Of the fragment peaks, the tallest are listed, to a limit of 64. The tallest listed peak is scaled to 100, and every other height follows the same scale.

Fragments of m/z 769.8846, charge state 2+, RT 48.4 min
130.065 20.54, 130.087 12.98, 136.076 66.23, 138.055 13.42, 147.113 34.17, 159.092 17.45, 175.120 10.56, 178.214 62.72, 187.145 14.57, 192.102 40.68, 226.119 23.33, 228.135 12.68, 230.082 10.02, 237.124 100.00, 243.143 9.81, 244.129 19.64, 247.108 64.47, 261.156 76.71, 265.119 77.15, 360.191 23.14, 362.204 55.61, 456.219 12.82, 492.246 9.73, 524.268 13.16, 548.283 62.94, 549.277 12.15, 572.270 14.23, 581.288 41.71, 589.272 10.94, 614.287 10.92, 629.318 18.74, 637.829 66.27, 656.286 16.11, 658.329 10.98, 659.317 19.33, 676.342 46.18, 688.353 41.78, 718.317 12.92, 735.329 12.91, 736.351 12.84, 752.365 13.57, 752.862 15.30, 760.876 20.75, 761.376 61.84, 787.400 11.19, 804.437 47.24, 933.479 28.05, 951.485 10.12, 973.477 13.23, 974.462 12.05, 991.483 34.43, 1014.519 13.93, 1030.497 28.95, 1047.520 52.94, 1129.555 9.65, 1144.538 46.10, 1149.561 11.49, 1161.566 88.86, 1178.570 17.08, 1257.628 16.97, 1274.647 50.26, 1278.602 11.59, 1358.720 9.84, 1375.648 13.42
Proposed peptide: YTLNNEKQWTNK
P(correct): 0.99
Modified residues: none; Monoisotopic mass: 1537.7525 Da; Bond coverage: 11 of 11; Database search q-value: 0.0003; Observed mass: 1537.755 Da
Marked peaks: y1-17 at 130.09; immonium Y at 136.08; y1 at 147.11; immonium W at 159.09; int(LN) at 228.14; a2 at 237.12; y2-18 at 243.14; y2-17 at 244.13; b2-18 at 247.11; y2 at 261.16; b2 at 265.12; b3-18 at 360.19; y3 at 362.20; b4 at 492.25; y8^2+ at 524.27; y4 at 548.28; y9^2+ at 581.29; y10-17^2+ at 629.32; y10^2+ at 637.83; y5-18 at 658.33; y5-17 at 659.32; y5 at 676.34; y11^2+ at 688.35; b6 at 735.33; p-18^2+ at 760.88; p-17^2+ at 761.38; y6 at 804.44; y7 at 933.48; b8-18 at 973.48; b8-17 at 974.46; b8 at 991.48; y8-17 at 1030.50; y8 at 1047.52; y9-17 at 1144.54; y9 at 1161.57; y10-17 at 1257.63; y10 at 1274.65; b10 at 1278.60

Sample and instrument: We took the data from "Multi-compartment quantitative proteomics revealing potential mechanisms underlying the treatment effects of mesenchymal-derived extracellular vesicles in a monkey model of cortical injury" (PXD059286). The sample is from Macaca mulatta. Sample conditions: material: depleted plasma; health: cortical injury of primary motor cortex; time: 14 days after injury (before second infusion). Proteins were digested with trypsin. Spectra were recorded on Orbitrap Fusion Lumos using HCD fragmentation.